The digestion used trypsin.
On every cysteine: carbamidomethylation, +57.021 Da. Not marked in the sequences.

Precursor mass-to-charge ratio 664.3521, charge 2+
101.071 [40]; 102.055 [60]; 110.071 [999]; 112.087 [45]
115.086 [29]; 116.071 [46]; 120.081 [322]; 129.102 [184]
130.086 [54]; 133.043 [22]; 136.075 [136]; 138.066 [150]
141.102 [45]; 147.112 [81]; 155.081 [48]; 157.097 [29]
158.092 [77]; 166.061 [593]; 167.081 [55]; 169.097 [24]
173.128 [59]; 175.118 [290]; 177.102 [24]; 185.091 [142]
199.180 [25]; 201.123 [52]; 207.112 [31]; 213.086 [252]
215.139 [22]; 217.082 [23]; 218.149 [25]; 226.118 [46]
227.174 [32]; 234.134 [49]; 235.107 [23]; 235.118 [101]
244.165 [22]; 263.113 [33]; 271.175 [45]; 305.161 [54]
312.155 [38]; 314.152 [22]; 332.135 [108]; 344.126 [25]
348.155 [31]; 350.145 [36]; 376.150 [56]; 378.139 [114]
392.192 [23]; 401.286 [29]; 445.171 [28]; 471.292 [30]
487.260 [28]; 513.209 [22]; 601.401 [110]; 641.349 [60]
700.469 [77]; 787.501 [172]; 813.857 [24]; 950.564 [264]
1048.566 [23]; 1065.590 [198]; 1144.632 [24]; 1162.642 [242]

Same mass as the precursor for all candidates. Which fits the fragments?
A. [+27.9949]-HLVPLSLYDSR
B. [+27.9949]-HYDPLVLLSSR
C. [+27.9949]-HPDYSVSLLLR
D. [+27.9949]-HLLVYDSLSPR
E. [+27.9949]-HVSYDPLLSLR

C, that is, [+27.9949]-HPDYSVSLLLR. b and y ion matches: 3 for A, 4 for B, 11 for C, 3 for D and 4 for E.

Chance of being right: 0.90
Ion assignments: 175.118 = y1, 401.286 = y3, 601.401 = y5, 700.469 = y6, 787.501 = y7, 950.564 = y8, 1065.590 = y9, 1162.642 = y10, 166.061 = b1, 263.113 = b2, 378.139 = b3, 158.092 = y1-NH3, 271.175 = y2-NH3, 1048.566 = y9-NH3, 1144.632 = y10-H2O, 138.066 = a1, 235.118 = a2, 350.145 = a3, 173.128 = SL-CO internal, 185.091 = PD-CO internal, 199.180 = LL-CO internal, 201.123 = SL internal, 213.086 = PD internal, 227.174 = LL internal, 376.150 = PDY internal, 110.071 = immonium H, 112.087 = immonium R-NH3, 136.075 = immonium Y